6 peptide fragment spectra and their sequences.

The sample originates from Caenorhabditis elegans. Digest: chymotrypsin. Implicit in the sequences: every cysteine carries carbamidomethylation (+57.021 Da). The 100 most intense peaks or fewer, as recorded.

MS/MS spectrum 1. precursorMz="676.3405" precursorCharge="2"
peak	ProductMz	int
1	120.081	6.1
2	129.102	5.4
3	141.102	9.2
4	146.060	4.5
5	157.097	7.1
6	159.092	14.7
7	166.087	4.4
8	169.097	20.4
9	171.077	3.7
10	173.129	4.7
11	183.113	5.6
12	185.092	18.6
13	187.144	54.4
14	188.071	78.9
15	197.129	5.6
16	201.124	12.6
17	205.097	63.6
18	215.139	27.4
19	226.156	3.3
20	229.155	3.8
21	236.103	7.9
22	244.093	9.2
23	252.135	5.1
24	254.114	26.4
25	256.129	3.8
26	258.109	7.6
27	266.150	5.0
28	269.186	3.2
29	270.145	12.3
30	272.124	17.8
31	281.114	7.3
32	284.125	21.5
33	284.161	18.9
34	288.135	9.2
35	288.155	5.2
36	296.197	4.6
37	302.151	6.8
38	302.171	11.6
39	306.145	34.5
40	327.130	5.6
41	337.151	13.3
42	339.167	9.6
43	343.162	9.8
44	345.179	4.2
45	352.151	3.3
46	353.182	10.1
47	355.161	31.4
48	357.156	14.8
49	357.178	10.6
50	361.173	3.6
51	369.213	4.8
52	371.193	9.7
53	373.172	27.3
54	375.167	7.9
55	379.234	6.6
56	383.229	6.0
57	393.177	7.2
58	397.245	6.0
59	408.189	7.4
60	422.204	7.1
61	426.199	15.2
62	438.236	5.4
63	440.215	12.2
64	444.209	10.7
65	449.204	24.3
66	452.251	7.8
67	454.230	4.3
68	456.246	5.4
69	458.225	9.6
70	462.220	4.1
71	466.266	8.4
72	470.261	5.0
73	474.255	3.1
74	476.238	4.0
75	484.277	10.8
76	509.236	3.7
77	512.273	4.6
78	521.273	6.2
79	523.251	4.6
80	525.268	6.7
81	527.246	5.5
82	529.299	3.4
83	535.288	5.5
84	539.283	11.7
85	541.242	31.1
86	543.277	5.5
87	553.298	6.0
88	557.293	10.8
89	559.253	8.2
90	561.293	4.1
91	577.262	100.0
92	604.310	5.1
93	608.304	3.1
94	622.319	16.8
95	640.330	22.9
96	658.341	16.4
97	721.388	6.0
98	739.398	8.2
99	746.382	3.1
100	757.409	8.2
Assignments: 159.09 -> imm(W); 187.14 -> a2; 197.13 -> b2-18; 205.10 -> y1; 215.14 -> b2; 254.11 -> int. PSS-18; 270.15 -> int. LSS-18; 272.12 -> int. PSS; 284.16 -> b3-18; 288.14 -> y2-18; 288.16 -> int. LSS; 302.17 -> b3; 306.15 -> y2; 361.17 -> int. SSSV; 371.19 -> b4-18; 373.17 -> int. PSST; 375.17 -> y3-18; 393.18 -> y3; 397.25 -> int. VTVP; 458.23 -> b5-18; 476.24 -> b5; 557.29 -> b6-18; 559.25 -> y5-18; 577.26 -> y5; 658.34 -> b7-18; 757.41 -> b8-18
Sequences that fit: {"TLSSSVTVPSSTW": "confident"}

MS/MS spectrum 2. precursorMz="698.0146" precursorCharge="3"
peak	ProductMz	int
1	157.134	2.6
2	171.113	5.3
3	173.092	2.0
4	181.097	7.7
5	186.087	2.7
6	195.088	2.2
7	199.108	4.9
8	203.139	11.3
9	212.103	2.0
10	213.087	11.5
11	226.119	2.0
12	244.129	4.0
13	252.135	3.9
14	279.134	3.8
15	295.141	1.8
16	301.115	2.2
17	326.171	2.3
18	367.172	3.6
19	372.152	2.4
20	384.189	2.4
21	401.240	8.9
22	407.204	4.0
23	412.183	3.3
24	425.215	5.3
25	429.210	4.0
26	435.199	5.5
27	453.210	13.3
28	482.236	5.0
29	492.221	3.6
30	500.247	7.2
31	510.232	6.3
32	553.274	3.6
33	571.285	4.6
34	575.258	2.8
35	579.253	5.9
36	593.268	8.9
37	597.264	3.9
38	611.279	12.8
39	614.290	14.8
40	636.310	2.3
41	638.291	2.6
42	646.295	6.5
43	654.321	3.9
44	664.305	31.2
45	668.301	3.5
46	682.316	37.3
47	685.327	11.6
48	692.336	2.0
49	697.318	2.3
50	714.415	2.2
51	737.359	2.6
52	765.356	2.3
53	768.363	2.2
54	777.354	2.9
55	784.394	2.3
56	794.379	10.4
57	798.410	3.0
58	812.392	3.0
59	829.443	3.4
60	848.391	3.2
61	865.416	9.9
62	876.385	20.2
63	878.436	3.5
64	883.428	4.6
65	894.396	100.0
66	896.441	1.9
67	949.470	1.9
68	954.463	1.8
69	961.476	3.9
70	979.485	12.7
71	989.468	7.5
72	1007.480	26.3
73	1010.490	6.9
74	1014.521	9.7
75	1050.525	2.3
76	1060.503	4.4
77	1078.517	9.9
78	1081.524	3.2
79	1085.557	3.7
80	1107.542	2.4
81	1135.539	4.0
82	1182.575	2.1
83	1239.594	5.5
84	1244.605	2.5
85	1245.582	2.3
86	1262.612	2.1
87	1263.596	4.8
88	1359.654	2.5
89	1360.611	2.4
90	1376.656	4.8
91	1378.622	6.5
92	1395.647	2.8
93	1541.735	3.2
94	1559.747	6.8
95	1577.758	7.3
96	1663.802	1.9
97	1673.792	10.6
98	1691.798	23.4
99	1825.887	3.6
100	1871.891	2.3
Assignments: 171.11 -> int. PT-28; 173.09 -> int. TA; 181.10 -> int. PT-18; 186.09 -> int. GQ; 195.09 -> int. HG; 199.11 -> int. PT; 203.14 -> y2; 212.10 -> int. NP; 213.09 -> int. PD; 244.13 -> int. DK; 301.12 -> int. GQD; 326.17 -> int. PDI; 367.17 -> int. HGTA; 372.15 -> int. AGQD; 384.19 -> int. ANPT; 401.24 -> y4; 425.22 -> a4; 429.21 -> int. GQDK; 435.20 -> b4-18; 453.21 -> b4; 482.24 -> a5; 492.22 -> b5-18; 510.23 -> b5; 593.27 -> b6-18; 611.28 -> b6; 654.32 -> a7; 664.31 -> b7-18; 682.32 -> b7; 692.34 -> parent-17^3+; 714.42 -> y7; 829.44 -> y8; 876.39 -> b9-18; 894.40 -> b9; 979.49 -> a10; 989.47 -> b10-18; 1007.48 -> b10; 1014.52 -> y10; 1050.53 -> a11; 1060.50 -> b11-18; 1078.52 -> b11; 1085.56 -> y11; 1107.54 -> a12; 1135.54 -> b12; 1245.58 -> b13-18; 1263.60 -> b13; 1360.61 -> b14-18; 1378.62 -> b14; 1559.75 -> b16-18; 1577.76 -> b16; 1663.80 -> a17; 1673.79 -> b17-18; 1691.80 -> b17; 1871.89 -> b19-18
Sequences that fit: {"ESVHGTAPDIAGQDKANPTAL": "confident"}

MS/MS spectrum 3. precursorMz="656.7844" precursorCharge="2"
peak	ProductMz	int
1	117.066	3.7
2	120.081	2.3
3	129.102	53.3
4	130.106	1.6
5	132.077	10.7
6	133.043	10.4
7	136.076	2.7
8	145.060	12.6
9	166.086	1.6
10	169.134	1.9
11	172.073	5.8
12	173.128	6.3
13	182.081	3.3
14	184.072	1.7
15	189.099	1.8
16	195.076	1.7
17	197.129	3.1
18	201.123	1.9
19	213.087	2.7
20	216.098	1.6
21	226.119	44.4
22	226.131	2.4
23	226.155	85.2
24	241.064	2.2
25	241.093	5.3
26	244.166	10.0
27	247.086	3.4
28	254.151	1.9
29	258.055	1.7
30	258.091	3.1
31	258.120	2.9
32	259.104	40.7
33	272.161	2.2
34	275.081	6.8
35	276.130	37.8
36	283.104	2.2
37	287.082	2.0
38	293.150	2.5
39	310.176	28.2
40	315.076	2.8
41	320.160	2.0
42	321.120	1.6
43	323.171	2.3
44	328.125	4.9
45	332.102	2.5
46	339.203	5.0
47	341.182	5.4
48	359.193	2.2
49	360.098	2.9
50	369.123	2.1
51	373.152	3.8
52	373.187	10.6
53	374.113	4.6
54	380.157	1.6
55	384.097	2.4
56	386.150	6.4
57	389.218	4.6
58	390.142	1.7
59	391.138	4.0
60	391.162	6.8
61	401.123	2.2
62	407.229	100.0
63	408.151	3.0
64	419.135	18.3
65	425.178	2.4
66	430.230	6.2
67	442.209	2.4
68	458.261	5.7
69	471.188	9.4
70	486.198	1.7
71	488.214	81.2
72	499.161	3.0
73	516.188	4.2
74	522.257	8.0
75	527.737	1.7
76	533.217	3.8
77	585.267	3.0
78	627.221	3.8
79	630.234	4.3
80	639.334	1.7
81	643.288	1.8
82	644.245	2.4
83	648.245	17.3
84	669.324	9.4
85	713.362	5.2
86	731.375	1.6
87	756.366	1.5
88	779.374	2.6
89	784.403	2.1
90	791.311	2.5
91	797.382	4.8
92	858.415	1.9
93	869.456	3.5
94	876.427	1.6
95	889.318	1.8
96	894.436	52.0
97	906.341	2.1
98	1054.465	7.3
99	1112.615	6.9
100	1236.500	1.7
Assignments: 117.07 -> a2; 120.08 -> imm(F); 133.04 -> imm(C(cam)); 136.08 -> imm(Y); 145.06 -> b2; 182.08 -> y1; 241.09 -> b3-18; 259.10 -> b3; 293.15 -> y2-17; 310.18 -> y2; 332.10 -> int. GNC; 341.18 -> int. DPK; 373.19 -> int. PQF; 386.15 -> int. CPQ; 389.22 -> y3-18; 391.14 -> a4; 391.16 -> int. QFD; 401.12 -> b4-18; 407.23 -> y3; 419.14 -> b4; 488.21 -> int. PQFD; 499.16 -> b5-17; 516.19 -> b5; 522.26 -> y4; 527.74 -> y8^2+; 533.22 -> int. CPQF; 585.27 -> int. PQFDP; 627.22 -> b6-17; 644.25 -> b6; 669.32 -> y5; 713.36 -> int. PQFDPK; 779.37 -> y6-18; 791.31 -> b7; 797.38 -> y6; 876.43 -> y7-18; 889.32 -> b8-17; 894.44 -> y7; 906.34 -> b8; 1054.47 -> y8
Sequences that fit: {"SGNCPQFDPKY": "confident"}

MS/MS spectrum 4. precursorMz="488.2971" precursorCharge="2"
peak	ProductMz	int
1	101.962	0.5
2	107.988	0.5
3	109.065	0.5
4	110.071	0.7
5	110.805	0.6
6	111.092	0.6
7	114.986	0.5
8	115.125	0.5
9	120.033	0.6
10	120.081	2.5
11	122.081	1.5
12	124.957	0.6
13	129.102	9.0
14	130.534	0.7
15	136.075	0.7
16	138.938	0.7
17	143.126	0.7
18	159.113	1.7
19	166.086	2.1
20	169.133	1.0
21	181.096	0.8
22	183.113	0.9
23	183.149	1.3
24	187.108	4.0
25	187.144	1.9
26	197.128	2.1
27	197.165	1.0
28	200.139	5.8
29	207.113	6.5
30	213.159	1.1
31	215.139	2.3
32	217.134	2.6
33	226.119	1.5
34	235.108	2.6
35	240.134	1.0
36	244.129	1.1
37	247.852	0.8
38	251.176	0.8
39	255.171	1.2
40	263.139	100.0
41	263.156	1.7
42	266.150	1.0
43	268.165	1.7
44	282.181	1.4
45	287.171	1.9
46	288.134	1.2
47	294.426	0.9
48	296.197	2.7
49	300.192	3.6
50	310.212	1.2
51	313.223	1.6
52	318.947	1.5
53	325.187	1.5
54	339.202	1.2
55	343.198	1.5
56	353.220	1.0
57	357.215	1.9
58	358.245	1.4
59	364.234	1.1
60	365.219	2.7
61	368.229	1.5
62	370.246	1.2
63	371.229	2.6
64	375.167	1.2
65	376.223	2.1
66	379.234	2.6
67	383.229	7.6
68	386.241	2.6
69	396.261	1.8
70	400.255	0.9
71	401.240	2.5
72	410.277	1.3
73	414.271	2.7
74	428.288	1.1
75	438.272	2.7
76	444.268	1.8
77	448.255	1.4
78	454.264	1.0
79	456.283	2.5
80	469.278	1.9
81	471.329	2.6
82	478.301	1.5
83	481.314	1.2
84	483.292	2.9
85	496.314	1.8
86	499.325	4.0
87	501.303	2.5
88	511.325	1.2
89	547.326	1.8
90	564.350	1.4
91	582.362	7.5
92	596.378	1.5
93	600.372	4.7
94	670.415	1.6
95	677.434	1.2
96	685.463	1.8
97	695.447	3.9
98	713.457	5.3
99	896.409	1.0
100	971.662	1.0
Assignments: 120.08 -> imm(F); 159.11 -> int. SV-28; 166.09 -> y1; 183.11 -> b2-17; 187.11 -> int. SV; 187.14 -> int. IT-28; 197.13 -> int. IT-18; 200.14 -> b2; 213.16 -> int. VI; 215.14 -> int. IT; 263.14 -> y2; 282.18 -> int. SVI-18; 287.17 -> b3; 300.19 -> int. SVI; 358.25 -> a4; 368.23 -> b4-18; 376.22 -> y3; 386.24 -> b4; 401.24 -> int. SVIT; 428.29 -> int. KSVI; 444.27 -> y8-17^2+; 471.33 -> a5; 481.31 -> b5-18; 499.33 -> b5; 582.36 -> b6-18; 600.37 -> b6; 685.46 -> a7; 695.45 -> b7-18; 713.46 -> b7
Sequences that fit: {"AKSVITLPF": "confident"}

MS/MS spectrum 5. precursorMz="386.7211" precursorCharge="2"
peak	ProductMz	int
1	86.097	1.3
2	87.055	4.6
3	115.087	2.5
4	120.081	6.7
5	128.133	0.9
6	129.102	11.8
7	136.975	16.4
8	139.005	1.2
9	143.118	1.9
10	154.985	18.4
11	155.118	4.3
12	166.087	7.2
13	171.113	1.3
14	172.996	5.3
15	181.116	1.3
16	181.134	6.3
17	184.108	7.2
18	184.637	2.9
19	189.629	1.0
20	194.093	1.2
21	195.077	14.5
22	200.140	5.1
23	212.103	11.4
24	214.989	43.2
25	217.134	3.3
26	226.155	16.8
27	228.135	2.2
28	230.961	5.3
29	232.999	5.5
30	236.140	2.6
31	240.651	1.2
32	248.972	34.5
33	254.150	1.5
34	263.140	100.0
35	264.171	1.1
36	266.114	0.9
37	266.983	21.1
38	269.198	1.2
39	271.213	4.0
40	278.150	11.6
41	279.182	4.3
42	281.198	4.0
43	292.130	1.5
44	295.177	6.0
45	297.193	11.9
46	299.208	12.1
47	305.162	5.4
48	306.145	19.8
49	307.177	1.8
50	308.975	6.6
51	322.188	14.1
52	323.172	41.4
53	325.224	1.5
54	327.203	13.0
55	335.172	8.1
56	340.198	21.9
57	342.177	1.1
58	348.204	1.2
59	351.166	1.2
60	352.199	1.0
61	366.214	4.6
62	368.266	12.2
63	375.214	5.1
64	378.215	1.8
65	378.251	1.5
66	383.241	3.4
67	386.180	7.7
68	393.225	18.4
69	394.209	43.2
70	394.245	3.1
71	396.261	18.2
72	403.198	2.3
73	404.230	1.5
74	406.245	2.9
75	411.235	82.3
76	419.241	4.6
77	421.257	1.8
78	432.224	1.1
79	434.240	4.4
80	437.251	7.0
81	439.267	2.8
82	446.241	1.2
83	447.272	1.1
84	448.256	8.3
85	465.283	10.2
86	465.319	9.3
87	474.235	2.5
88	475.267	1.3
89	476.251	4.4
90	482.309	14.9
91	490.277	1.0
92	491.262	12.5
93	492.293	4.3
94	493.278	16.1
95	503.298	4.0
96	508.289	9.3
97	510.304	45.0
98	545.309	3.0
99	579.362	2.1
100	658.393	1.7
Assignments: 87.06 -> a1; 120.08 -> imm(F); 143.12 -> int. AV-28; 166.09 -> y1; 171.11 -> int. AV; 184.11 -> a2; 194.09 -> b2-18; 195.08 -> b2-17; 200.14 -> int. KA; 212.10 -> b2; 226.16 -> int. PK; 263.14 -> y2; 295.18 -> b6-18^2+; 297.19 -> int. PKA; 299.21 -> int. KAV; 322.19 -> b3-18; 323.17 -> b3-17; 340.20 -> b3; 383.24 -> a4; 393.23 -> b4-18; 394.21 -> b4-17; 396.26 -> int. PKAV; 411.24 -> b4; 482.31 -> a5; 492.29 -> b5-18; 493.28 -> b5-17; 510.30 -> b5; 658.39 -> y6
Sequences that fit: {"NPKAVPF": "confident"}

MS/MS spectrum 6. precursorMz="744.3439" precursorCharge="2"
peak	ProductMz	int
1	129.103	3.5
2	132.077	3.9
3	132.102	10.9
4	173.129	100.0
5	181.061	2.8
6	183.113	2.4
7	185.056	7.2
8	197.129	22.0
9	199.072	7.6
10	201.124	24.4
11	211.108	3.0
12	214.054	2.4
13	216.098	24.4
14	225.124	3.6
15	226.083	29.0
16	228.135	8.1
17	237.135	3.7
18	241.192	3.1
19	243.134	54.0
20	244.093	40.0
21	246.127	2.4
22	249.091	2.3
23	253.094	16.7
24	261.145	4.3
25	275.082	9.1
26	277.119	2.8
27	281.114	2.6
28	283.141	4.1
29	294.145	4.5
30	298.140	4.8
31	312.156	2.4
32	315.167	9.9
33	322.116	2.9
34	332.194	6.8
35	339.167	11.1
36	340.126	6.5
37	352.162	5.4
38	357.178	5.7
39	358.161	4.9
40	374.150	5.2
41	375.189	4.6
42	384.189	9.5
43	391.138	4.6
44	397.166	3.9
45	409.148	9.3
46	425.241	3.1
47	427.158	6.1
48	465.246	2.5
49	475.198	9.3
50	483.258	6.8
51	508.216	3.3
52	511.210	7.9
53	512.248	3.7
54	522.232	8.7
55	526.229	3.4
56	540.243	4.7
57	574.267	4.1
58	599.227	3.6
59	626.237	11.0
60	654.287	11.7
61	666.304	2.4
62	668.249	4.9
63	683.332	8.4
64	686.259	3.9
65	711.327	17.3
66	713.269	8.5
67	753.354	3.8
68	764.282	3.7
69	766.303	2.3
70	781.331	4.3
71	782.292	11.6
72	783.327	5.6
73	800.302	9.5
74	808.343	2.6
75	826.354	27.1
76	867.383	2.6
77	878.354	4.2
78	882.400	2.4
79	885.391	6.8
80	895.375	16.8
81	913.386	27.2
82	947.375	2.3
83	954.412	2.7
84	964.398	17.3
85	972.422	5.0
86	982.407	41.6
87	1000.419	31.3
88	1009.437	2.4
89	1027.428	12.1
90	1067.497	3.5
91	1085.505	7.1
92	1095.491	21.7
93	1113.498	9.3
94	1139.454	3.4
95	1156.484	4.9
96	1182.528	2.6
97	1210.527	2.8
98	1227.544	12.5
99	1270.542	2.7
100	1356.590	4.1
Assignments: 132.10 -> y1; 173.13 -> a2; 183.11 -> b2-18; 201.12 -> b2; 216.10 -> int. NE-28; 226.08 -> int. NE-18; 228.14 -> int. LN; 237.14 -> int. VH; 243.13 -> y2-18; 244.09 -> int. NE; 253.09 -> int. HD; 261.15 -> y2; 275.08 -> int. NC; 298.14 -> b3-17; 315.17 -> b3; 322.12 -> int. HDS-18; 340.13 -> int. HDS; 352.16 -> int. VHD; 357.18 -> y3-18; 358.16 -> y3-17; 374.15 -> int. NCV; 375.19 -> y3; 397.17 -> int. CVH; 427.16 -> int. HDSS; 475.20 -> b4; 511.21 -> int. NCVH; 574.27 -> b5; 683.33 -> a6; 711.33 -> b6; 808.34 -> b7-18; 826.35 -> b7; 885.39 -> a8; 895.38 -> b8-18; 913.39 -> b8; 972.42 -> a9; 982.41 -> b9-18; 1000.42 -> b9; 1085.51 -> a10; 1095.49 -> b10-18; 1113.50 -> b10; 1210.53 -> b11-17; 1227.54 -> b11; 1270.54 -> y11-17; 1356.59 -> b12
Sequences that fit: {"SLNCVHDSSINEL": "confident"}